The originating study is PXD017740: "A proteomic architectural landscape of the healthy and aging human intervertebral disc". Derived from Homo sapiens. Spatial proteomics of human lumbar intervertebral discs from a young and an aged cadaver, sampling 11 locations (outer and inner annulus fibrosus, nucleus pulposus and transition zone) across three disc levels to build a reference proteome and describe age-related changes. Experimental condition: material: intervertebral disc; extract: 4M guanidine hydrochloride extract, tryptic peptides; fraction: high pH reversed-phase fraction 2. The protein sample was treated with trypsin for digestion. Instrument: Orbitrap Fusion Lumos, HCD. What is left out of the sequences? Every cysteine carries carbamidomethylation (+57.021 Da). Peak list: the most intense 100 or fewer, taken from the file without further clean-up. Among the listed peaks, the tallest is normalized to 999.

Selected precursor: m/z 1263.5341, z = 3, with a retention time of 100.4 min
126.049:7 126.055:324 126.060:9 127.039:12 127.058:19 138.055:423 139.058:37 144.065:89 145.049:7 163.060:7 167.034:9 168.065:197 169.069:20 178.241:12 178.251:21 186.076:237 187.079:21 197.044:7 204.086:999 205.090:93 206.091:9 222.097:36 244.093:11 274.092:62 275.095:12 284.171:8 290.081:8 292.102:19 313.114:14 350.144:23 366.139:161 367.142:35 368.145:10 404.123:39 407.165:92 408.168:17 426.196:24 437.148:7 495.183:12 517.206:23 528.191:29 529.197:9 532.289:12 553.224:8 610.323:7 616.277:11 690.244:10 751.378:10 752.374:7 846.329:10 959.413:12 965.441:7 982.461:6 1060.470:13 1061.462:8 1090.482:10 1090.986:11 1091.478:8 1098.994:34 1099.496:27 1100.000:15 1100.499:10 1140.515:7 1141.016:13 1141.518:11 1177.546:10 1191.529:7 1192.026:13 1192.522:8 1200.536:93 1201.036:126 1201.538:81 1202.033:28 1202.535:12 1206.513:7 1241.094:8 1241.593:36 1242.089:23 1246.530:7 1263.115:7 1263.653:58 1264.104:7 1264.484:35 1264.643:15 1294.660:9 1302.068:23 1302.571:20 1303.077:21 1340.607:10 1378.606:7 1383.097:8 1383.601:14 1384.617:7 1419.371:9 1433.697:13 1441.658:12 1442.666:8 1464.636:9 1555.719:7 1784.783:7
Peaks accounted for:
mz,ion
532.289,y4
244.093,b2 +DQ
404.123,b3 +C
517.206,b4 +I
616.277,b5 +V
959.413,b8 +DDI
1060.470,b9 +T
138.055,ox HexNAc fragment
144.065,ox HexNAc fragment
168.065,ox HexNAc-2H2O
186.076,ox HexNAc-H2O
204.086,ox HexNAc
274.092,ox NeuAc-H2O
292.102,ox NeuAc
366.139,ox HexHexNAc
528.191,ox Hex2HexNAc
1098.994,Y0 2+
1200.536,Y1 2+
1302.068,Y2 2+
139.058,ox HexNAc fragment M+1
169.069,ox HexNAc-2H2O M+1
187.079,ox HexNAc-H2O M+1
205.090,ox HexNAc M+1
206.091,ox HexNAc M+2
275.095,ox NeuAc-H2O M+1
367.142,ox HexHexNAc M+1
368.145,ox HexHexNAc M+2
529.197,ox Hex2HexNAc M+1
1099.496,Y0 2+ M+1
1100.000,Y0 2+ M+2
1100.499,Y0 2+ M+3
1201.036,Y1 2+ M+1
1201.538,Y1 2+ M+2
1202.033,Y1 2+ M+3
1302.571,Y2 2+ M+1
1303.077,Y2 2+ M+2
Call: DQCIVDDITYNVN(HexNAc4Hex3NeuAc1)DTFHK isolated at M+2, probability 90%
Elemental formula: C155H240N30O77S; Calculated mass: 3785.5507 Da; Explained intensity: 72%; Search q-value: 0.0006; From protein: Fibronectin (FN1, P02751); Location: 516-533; Species: Homo sapiens; Residues whose order the peaks leave open: D1-Q2, D6-I8, Y10-D14, T15-K18